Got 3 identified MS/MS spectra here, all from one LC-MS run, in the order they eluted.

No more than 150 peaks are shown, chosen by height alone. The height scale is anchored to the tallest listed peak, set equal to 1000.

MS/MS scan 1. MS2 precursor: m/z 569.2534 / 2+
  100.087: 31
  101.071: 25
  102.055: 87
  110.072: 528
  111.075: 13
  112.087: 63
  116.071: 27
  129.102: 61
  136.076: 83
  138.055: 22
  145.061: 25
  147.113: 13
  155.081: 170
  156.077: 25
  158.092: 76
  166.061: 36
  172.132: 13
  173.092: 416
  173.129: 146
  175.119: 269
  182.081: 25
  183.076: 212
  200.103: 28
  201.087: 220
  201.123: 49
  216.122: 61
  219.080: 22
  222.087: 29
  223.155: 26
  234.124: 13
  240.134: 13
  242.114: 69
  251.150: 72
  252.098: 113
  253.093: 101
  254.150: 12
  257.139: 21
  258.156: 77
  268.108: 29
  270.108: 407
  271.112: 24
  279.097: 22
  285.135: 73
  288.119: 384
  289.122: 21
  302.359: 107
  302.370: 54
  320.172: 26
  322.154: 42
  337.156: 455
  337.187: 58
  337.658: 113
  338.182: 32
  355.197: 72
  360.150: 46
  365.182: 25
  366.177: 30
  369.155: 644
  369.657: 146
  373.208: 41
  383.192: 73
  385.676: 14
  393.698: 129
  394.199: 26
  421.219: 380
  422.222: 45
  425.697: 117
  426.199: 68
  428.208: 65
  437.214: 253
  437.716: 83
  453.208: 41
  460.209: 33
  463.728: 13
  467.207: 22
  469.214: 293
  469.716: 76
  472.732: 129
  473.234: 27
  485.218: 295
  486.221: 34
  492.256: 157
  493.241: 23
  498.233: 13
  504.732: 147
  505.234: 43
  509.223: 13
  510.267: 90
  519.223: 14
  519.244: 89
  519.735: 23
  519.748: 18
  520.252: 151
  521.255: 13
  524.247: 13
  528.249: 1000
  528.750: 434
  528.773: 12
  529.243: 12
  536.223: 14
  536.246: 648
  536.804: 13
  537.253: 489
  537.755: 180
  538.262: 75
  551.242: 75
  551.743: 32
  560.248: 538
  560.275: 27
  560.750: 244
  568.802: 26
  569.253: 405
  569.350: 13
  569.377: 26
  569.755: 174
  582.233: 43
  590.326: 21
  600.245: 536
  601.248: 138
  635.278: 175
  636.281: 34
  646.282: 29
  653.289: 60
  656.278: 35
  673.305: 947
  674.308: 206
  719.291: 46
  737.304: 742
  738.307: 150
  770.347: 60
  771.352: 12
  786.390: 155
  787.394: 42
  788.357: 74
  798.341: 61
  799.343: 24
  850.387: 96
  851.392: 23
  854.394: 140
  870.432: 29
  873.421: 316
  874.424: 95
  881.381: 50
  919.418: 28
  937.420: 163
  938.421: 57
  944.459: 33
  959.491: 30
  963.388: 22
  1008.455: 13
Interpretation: EASLHDYM[+15.9949]R
ID confidence: firm
Elemental formula: C47H72N14O17S | Intensity explained: 78%
Fragment assignments: 673.305 (y5-CH4SO+) | 737.304 (y5+) | 536.246 (y4-CH4SO+) | 369.155 (y5++) | 560.248 (parent-H2O++) | 600.245 (y4+) | 110.072 (H immonium) | 537.253 (parent-CH4SO++) | 337.156 (y5-CH4SO++) | 173.092 (a2+) | 270.108 (b3-H2O+) | 569.253 (parent++) | 288.119 (b3+) | 421.219 (y3-CH4SO+) | 873.421 (y7-CH4SO+) | 485.218 (y3+) | 469.214 (y7++) | 175.119 (y1+) | 437.214 (y7-CH4SO++) | 560.750 (parent-H2O++ isotope) | 201.087 (b2+) | 183.076 (b2-H2O+) | 674.308 (y5-CH4SO+ isotope) | 537.755 (parent-CH4SO++ isotope) | 635.278 (b6-H2O+) | 569.755 (parent++ isotope) | 937.420 (y7+) | 786.390 (y6-CH4SO+) | 520.252 (b5-H2O+) | 738.307 (y5+ isotope) | 504.732 (y8++) | 173.129 (internal SL-CO) | 369.657 (y5++ isotope) | 601.248 (y4+ isotope) | 472.732 (y8-CH4SO++) | 393.698 (y6-CH4SO++) | 425.697 (y6++) | 337.658 (y5-CH4SO++ isotope) | 253.093 (internal HD) | 850.387 (y6+) | 874.424 (y7-CH4SO+ isotope) | 102.055 (a1+) | 136.076 (Y immonium) | 437.716 (y7-CH4SO++ isotope) | 258.156 (y2-CH4SO+) | 158.092 (y1-NH3+) | 469.716 (y7++ isotope) | 538.262 (parent-CH4SO++ 2nd isotope) | 383.192 (b4-H2O+) | 251.150 (internal LH) | 426.199 (y6++ isotope) | 112.087 (R-NH3 immonium) | 798.341 (b7-H2O+) | 653.289 (b6+) | 938.421 (y7+ isotope) | 201.123 (internal SL) | 360.150 (y5-H2O++) | 719.291 (y5-H2O+) | 422.222 (y3-CH4SO+ isotope) | 505.234 (y8++ isotope) | 582.233 (y4-H2O+) | 322.154 (y2+) | 787.394 (y6-CH4SO+ isotope) | 453.208 (internal SLHD) | 486.221 (y3+ isotope) | 636.281 (b6-H2O+ isotope) | 460.209 (y7-H2O++) | 944.459 (y8-CH4SO+) | 338.182 (internal SLH) | 366.177 (internal LHD) | 473.234 (y8-CH4SO++ isotope) | 320.172 (internal SLH-H2O) | 223.155 (internal LH-CO) | 394.199 (y6-CH4SO++ isotope) | 799.343 (b7-H2O+ isotope) | 271.112 (b3-H2O+ isotope) | 851.392 (y6+ isotope) | 279.097 (internal DY) | 963.388 (b8+) | 467.207 (y3-H2O+) | 289.122 (b3+ isotope) | 521.255 (b5-H2O+ isotope) | 111.075 (H immonium isotope) | 1008.455 (y8+) | 529.243 (internal LHDY)

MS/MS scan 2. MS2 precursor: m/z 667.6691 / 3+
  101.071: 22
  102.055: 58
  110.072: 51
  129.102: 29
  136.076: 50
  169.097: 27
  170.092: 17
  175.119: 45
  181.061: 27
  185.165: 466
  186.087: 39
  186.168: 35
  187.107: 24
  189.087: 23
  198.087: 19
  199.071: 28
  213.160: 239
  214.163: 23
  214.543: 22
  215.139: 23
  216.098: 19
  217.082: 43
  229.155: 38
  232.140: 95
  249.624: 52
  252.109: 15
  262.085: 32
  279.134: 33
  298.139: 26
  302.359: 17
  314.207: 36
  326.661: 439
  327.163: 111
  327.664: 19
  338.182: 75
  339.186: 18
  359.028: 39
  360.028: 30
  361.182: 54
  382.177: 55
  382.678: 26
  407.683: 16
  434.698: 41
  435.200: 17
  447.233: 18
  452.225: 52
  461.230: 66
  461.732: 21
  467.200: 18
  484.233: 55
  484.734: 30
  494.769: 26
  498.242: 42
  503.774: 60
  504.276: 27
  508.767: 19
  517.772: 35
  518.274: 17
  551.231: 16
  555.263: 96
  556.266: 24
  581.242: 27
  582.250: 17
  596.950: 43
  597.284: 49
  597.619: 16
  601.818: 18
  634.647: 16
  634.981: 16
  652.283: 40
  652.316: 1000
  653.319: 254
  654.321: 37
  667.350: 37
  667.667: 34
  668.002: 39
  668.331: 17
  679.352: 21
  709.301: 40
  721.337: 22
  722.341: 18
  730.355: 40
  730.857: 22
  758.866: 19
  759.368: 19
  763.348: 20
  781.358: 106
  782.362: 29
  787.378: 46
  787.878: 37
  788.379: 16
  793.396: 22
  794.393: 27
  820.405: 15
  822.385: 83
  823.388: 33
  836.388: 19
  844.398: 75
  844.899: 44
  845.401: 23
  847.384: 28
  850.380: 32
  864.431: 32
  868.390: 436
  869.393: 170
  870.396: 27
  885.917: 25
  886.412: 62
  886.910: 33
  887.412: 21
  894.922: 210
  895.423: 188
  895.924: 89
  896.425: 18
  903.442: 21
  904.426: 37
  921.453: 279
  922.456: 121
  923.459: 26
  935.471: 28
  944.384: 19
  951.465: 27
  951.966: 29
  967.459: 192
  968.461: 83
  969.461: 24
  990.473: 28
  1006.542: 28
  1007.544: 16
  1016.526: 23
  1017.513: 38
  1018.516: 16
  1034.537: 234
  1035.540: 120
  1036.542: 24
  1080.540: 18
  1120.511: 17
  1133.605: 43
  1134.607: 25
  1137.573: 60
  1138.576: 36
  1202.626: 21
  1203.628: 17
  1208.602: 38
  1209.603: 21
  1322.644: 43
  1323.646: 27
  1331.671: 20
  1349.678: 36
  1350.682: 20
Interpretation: VLTNGGHNAGIVSEPGHEGR
ID confidence: firm
Elemental formula: C83H133N29O29 | Intensity explained: 87%
Fragment assignments: 652.316 (y6+) | 185.165 (a2+) | 326.661 (y6++) | 868.390 (y8+) | 921.453 (b10+) | 653.319 (y6+ isotope) | 213.160 (b2+) | 1034.537 (b11+) | 894.922 (y18++) | 967.459 (y9+) | 895.423 (y18++ isotope) | 869.393 (y8+ isotope) | 922.456 (b10+ isotope) | 1035.540 (b11+ isotope) | 327.163 (y6++ isotope) | 781.358 (y7+) | 555.263 (y5+) | 232.140 (y2+) | 895.924 (y18++ 2nd isotope) | 968.461 (y9+ isotope) | 844.398 (y17++) | 461.230 (b10++) | 886.412 (y18-NH3++) | 1137.573 (y11+) | 102.055 (E immonium) | 382.177 (y7-H2O++) | 484.233 (y9++) | 361.182 (y3+) | 249.624 (y4++) | 452.225 (b10-H2O++) | 110.072 (H immonium) | 597.284 (y18+++ isotope) | 787.378 (y16++) | 175.119 (y1+) | 844.899 (y17++ isotope) | 596.950 (y18+++) | 217.082 (internal SE) | 1322.644 (y13+) | 1133.605 (b12+) | 498.242 (y4+) | 434.698 (y8++) | 730.355 (y14++) | 186.087 (internal NA) | 668.002 (parent+++ isotope) | 1208.602 (y12+) | 1017.513 (b11-NH3+) | 654.321 (y6+ 2nd isotope) | 904.426 (b10-NH3+) | 787.878 (y16++ isotope) | 1138.576 (y11+ isotope) | 314.207 (b3+) | 1349.678 (b14+) | 186.168 (a2+ isotope) | 517.772 (b11++) | 667.667 (parent+++) | 886.910 (y18-NH3++ isotope) | 864.431 (b9+) | 850.380 (y8-H2O+) | 484.734 (y9++ isotope) | 782.362 (y7+ isotope) | 951.966 (y19++ isotope) | 199.071 (internal SE-H2O) | 1006.542 (a11+) | 951.465 (y19++) | 169.097 (internal VS-H2O) | 1323.646 (y13+ isotope) | 870.396 (y8+ 2nd isotope) | 382.678 (y7-H2O++ isotope) | 923.459 (b10+ 2nd isotope) | 885.917 (y18-H2O++) | 1134.607 (b12+ isotope) | 1036.542 (b11+ 2nd isotope) | 969.461 (y9+ 2nd isotope) | 187.107 (internal VS) | 556.266 (y5+ isotope) | 215.139 (internal LT) | 1016.526 (b11-H2O+) | 189.087 (internal SE-CO) | 214.163 (b2+ isotope) | 845.401 (y17++ 2nd isotope) | 793.396 (b8+) | 730.857 (y14++ isotope) | 1202.626 (b13-H2O+) | 1209.603 (y12+ isotope) | 679.352 (b7+) | 461.732 (b10++ isotope) | 903.442 (b10-H2O+) | 887.412 (y18-NH3++ 2nd isotope) | 763.348 (y7-H2O+) | 1350.682 (b14+ isotope) | 1331.671 (b14-H2O+) | 759.368 (y15++ isotope) | 327.664 (y6++ 2nd isotope) | 216.098 (internal TN) | 198.087 (internal TN-H2O) | 758.866 (y15++) | 508.767 (b11-H2O++) | 896.425 (y18++ 3rd isotope) | 1080.540 (y10+) | 601.818 (b13-H2O++) | 1203.628 (b13-H2O+ isotope) | 518.274 (b11++ isotope) | 435.200 (y8++ isotope) | 668.331 (parent+++ 2nd isotope) | 788.379 (y16++ 2nd isotope) | 634.981 (y19+++ isotope) | 1007.544 (a11+ isotope) | 597.619 (y18+++ 2nd isotope) | 1018.516 (b11-NH3+ isotope) | 634.647 (y19+++) | 252.109 (internal HN)

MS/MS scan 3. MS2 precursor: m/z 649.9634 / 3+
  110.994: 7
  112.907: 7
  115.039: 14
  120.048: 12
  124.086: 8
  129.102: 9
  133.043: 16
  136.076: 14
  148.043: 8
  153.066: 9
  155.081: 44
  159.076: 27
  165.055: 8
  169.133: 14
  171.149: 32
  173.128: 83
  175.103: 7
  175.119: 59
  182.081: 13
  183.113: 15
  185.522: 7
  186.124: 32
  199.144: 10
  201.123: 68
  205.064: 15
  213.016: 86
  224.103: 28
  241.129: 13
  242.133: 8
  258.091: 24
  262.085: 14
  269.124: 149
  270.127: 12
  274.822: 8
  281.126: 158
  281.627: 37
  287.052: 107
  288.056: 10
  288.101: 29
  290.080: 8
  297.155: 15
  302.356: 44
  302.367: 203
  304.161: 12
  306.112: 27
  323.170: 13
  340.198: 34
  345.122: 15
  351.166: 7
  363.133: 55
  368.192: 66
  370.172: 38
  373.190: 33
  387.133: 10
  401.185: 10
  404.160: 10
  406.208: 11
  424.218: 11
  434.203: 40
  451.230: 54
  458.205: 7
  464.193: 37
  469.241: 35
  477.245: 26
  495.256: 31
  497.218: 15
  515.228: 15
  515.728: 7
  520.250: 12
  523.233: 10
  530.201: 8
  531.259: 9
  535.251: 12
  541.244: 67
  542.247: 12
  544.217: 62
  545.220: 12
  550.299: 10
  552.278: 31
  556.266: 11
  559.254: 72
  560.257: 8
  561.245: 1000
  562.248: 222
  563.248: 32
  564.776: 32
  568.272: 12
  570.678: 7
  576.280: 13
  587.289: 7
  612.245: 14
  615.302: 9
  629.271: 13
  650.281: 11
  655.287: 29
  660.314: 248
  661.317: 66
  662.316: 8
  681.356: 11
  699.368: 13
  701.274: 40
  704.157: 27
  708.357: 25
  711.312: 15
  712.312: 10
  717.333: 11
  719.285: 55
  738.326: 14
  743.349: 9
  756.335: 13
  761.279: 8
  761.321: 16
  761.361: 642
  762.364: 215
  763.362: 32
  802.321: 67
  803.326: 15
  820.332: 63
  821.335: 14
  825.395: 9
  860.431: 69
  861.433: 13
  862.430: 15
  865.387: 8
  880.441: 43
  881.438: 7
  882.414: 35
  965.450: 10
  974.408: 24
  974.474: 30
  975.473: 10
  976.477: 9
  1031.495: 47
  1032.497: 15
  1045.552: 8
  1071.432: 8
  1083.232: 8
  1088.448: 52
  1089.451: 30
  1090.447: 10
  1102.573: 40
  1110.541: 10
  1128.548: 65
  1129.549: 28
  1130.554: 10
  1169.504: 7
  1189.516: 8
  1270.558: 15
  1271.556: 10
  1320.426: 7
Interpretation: GTM[+15.9949]GPVC[+57.0215]TPGNVTVPC[+57.0215]ER
ID confidence: firm
Elemental formula: C78H130N24O28S3 | Intensity explained: 75%
Fragment assignments: 561.245 (y4+) | 761.361 (y6+) | 660.314 (y5+) | 562.248 (y4+ isotope) | 762.364 (y6+ isotope) | 281.126 (y4++) | 269.124 (internal PGN) | 173.128 (internal VT-CO) | 559.254 (b6+) | 860.431 (y7+) | 201.123 (internal VT) | 541.244 (b6-H2O+) | 802.321 (b8-H2O+) | 368.192 (internal PGNV) | 661.317 (y5+ isotope) | 1128.548 (y10+) | 820.332 (b8+) | 544.217 (y4-NH3+) | 175.119 (y1+) | 363.133 (b4+) | 719.285 (b7+) | 1088.448 (b11+) | 1031.495 (y9+) | 155.081 (internal GP) | 701.274 (b7-H2O+) | 370.172 (internal TPGN) | 464.193 (y3+) | 281.627 (y4++ isotope) | 469.241 (internal PGNVT) | 563.248 (y4+ 2nd isotope) | 564.776 (y10++) | 763.362 (y6+ 2nd isotope) | 495.256 (b6-CH4SO+) | 1089.451 (b11+ isotope) | 974.474 (y8+) | 655.287 (b7-CH4SO+) | 288.101 (b3-H2O+) | 1129.549 (y10+ isotope) | 159.076 (b2+) | 306.112 (b3+) | 258.091 (internal PC[+57.0215]) | 974.408 (b10+) | 133.043 (C(cam) immonium) | 803.326 (b8-H2O+ isotope) | 345.122 (b4-H2O+) | 1032.497 (y9+ isotope) | 1270.558 (b13-H2O+) | 183.113 (internal VT-H2O) | 205.064 (internal M[+15.9949]G) | 262.085 (internal C[+57.0215]T) | 821.335 (b8+ isotope) | 861.433 (y7+ isotope) | 756.335 (b8-CH4SO+) | 545.220 (y4-NH3+ isotope) | 542.247 (b6-H2O+ isotope) | 270.127 (internal PGN isotope) | 304.161 (y2+) | 556.266 (y10-NH3++) | 975.473 (y8+ isotope) | 1271.556 (b13-H2O+ isotope) | 387.133 (internal PC[+57.0215]E) | 1130.554 (y10+ 2nd isotope) | 1090.447 (b11+ 2nd isotope) | 1110.541 (y10-H2O+) | 401.185 (internal M[+15.9949]GPV) | 743.349 (y6-H2O+) | 615.302 (y11++) | 976.477 (y8+ 2nd isotope) | 531.259 (a6+) | 662.316 (y5+ 2nd isotope) | 560.257 (b6+ isotope) | 290.080 (internal C[+57.0215]E) | 1071.432 (b11-NH3+) | 1169.504 (b12-H2O+) | 458.205 (internal PVC[+57.0215]T)

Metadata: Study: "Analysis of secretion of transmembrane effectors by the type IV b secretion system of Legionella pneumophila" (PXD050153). The sample comes from Legionella pneumophila. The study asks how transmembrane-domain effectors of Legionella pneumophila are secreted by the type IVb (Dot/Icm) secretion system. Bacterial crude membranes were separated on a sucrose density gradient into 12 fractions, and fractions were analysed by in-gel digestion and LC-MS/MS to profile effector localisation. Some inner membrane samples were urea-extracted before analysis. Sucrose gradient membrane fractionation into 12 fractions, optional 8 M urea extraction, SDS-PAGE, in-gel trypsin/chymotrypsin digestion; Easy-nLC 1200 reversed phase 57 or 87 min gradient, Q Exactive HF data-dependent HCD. The digesting enzyme was trypsin. Fragmentation method: HCD.